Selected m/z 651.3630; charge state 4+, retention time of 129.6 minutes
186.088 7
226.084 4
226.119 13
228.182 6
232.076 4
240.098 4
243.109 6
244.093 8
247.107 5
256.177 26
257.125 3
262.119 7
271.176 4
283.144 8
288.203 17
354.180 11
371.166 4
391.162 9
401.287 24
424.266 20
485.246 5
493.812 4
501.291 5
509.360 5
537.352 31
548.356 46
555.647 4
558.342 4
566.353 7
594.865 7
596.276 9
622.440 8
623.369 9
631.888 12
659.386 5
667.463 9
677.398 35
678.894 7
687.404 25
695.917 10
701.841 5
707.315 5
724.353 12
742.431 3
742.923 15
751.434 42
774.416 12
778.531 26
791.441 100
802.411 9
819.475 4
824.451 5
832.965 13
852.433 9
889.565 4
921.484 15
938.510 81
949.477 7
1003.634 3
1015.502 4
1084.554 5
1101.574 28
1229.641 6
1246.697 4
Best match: RVPALLKPQQGGQQYFNEFLIR
Conf.: near certain, 99%
Modifications: none; Theoretical neutral mass: 2601.4180 Da; Explained intensity: 85%; Backbone bonds with an ion: 16 of 21; Order taken from the database: R1-V2, P3-A4, L6-K7, P8-Q9, I21-R22
Peak annotations:
186.088 → internal QG
226.084 → internal NE-18
226.119 → internal PQ
228.182 → a2
243.109 → internal QGG
244.093 → internal NE
256.177 → b2
257.125 → internal QQ
262.119 → internal FN
271.176 → y2-17
288.203 → y2
354.180 → internal PQQ
371.166 → internal QQGG
391.162 → internal FNE
401.287 → y3
424.266 → b4
493.812 → b9-17^2+
501.291 → b14^3+
509.360 → a5
537.352 → b5
548.356 → y4
555.647 → b15^3+
566.353 → b10^2+
594.865 → b11^2+
596.276 → internal PQQGGQ
623.369 → b12^2+
659.386 → y5-18
677.398 → y5
678.894 → b13-17^2+
687.404 → b13^2+
742.431 → b14-18^2+
742.923 → b14-17^2+
751.434 → b14^2+
774.416 → y6-17
778.531 → b7
791.441 → y6
824.451 → b15-17^2+
832.965 → b15^2+
921.484 → y7-17
938.510 → y7
1003.634 → b9
1084.554 → y8-17
1101.574 → y8
1229.641 → y9

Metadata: The study's record names Leishmania tarentolae and Trypanosoma cruzi cruzi. The peptides result from digestion with trypsin. Mass spectrometer Q Exactive, fragmentation HCD.